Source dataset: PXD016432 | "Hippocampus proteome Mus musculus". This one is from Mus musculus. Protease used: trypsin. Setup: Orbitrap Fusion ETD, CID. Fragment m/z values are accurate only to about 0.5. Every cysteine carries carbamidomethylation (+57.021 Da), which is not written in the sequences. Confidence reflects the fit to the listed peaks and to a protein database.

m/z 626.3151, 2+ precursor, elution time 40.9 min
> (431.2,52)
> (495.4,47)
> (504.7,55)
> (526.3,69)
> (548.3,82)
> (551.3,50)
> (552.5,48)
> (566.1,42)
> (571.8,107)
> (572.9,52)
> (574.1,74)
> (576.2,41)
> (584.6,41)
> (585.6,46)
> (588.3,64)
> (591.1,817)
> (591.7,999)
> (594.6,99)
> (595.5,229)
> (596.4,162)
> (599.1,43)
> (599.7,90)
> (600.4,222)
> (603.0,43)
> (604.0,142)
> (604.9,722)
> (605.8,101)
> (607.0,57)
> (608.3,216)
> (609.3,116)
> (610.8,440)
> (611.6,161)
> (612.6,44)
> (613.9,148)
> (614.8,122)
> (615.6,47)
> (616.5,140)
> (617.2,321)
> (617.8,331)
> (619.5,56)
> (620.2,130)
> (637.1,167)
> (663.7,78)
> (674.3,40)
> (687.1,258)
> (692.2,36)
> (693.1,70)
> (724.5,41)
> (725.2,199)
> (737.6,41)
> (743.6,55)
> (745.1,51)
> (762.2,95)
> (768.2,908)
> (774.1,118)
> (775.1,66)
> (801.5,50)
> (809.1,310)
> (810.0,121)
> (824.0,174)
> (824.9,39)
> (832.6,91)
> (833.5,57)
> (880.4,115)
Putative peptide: [Carbamyl]-ISKAEEEFQK
How sure: very weak, 30%
Annotation:
> (431.2,52) "n/a"
> (495.4,47) "n/a"
> (504.7,55) "n/a"
> (526.3,69) "n/a"
> (548.3,82) "y9(2+)"
> (551.3,50) "y4"
> (552.5,48) "n/a"
> (566.1,42) "n/a"
> (571.8,107) "n/a"
> (572.9,52) "n/a"
> (574.1,74) "n/a"
> (576.2,41) "n/a"
> (584.6,41) "n/a"
> (585.6,46) "n/a"
> (588.3,64) "n/a"
> (591.1,817) "n/a"
> (591.7,999) "n/a"
> (594.6,99) "n/a"
> (595.5,229) "n/a"
> (596.4,162) "n/a"
> (599.1,43) "n/a"
> (599.7,90) "n/a"
> (600.4,222) "n/a"
> (603.0,43) "n/a"
> (604.0,142) "n/a"
> (604.9,722) "n/a"
> (605.8,101) "n/a"
> (607.0,57) "n/a"
> (608.3,216) "n/a"
> (609.3,116) "n/a"
> (610.8,440) "n/a"
> (611.6,161) "n/a"
> (612.6,44) "n/a"
> (613.9,148) "n/a"
> (614.8,122) "n/a"
> (615.6,47) "n/a"
> (616.5,140) "n/a"
> (617.2,321) "precursor-H2O(2+)"
> (617.8,331) "n/a"
> (619.5,56) "n/a"
> (620.2,130) "n/a"
> (637.1,167) "n/a"
> (663.7,78) "n/a"
> (674.3,40) "n/a"
> (687.1,258) "n/a"
> (692.2,36) "n/a"
> (693.1,70) "n/a"
> (724.5,41) "n/a"
> (725.2,199) "n/a"
> (737.6,41) "n/a"
> (743.6,55) "n/a"
> (745.1,51) "n/a"
> (762.2,95) "n/a"
> (768.2,908) "n/a"
> (774.1,118) "n/a"
> (775.1,66) "n/a"
> (801.5,50) "n/a"
> (809.1,310) "y6"
> (810.0,121) "y6 iso1"
> (824.0,174) "n/a"
> (824.9,39) "n/a"
> (832.6,91) "n/a"
> (833.5,57) "n/a"
> (880.4,115) "y7"